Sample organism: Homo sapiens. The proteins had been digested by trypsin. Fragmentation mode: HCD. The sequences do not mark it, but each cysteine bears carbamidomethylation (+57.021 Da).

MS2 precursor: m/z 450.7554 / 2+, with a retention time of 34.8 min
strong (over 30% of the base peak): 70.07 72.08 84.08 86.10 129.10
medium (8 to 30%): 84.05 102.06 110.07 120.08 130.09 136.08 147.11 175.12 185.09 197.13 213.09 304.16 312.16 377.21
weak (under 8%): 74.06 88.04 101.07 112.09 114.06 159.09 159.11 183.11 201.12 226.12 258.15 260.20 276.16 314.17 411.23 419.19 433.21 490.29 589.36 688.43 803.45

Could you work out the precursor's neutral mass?
Computed: 899.496 Da. Method: (m/z − 1.00728) × 2.

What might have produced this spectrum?
PDVVITEK
P(correct): 99%

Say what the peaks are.
70.07: Imm-P
72.08: Imm-V
74.06: Imm-T
84.05: Imm-E-H2O
84.08: Imm-K-NH3
86.10: Imm-L/I
88.04: Imm-D
102.06: Imm-E
129.10: y1-H2O
130.09: y1-NH3
147.11: y1
185.09: a2
213.09: b2
258.15: y2-H2O
276.16: y2
312.16: b3
314.17: DVV internal
377.21: y3
411.23: b4
490.29: y4
589.36: y5
688.43: y6
803.45: y7

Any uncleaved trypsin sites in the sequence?
It has none.

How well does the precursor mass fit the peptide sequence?
Since the calculated m/z is 450.7555, the error works out to -0.2 ppm.

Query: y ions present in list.
y1, y2, y3, y4, y5, y6 and y7.